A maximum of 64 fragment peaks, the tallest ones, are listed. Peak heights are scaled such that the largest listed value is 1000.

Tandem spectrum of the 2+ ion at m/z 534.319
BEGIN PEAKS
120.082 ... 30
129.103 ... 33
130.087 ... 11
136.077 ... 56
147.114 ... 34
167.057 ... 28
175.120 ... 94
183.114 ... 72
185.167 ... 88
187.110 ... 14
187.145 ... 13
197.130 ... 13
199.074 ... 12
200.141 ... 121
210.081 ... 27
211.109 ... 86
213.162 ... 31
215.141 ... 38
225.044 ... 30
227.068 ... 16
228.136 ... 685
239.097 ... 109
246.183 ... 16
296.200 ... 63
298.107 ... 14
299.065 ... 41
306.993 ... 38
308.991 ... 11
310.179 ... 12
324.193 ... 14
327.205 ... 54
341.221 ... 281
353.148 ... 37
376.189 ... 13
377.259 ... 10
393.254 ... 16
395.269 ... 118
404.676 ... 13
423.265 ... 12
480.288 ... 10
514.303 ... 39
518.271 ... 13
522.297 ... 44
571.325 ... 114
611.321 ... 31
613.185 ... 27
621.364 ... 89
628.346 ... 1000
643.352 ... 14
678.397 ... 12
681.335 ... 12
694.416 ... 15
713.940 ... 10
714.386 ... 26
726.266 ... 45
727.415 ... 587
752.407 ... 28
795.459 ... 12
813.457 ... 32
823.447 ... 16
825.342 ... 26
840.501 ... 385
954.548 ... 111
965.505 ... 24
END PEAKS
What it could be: {"INLVGGPLER": "99%"}
Elemental formula: C47H82N14O14; Matched intensity: 73%; Bonds covered: 7 of 9; Protein's organism: Homo sapiens; Precursor neutral mass: 1066.623 Da
Peak identities: 628.346 -> y6, 228.136 -> b2, 727.415 -> y7, 840.501 -> y8, 341.221 -> b3, 200.141 -> a2, 571.325 -> y5, 954.548 -> y9, 175.120 -> y1, 185.167 -> internal LV-CO, 211.109 -> b2-NH3, 327.205 -> internal NLV, 514.303 -> y4, 213.162 -> internal LV, 611.321 -> y6-NH3, 324.193 -> b3-NH3, 423.265 -> b4-NH3, 480.288 -> b5-NH3

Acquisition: Sample species: Homo sapiens. Peptides were generated by digestion with trypsin. Fragmentation | HCD.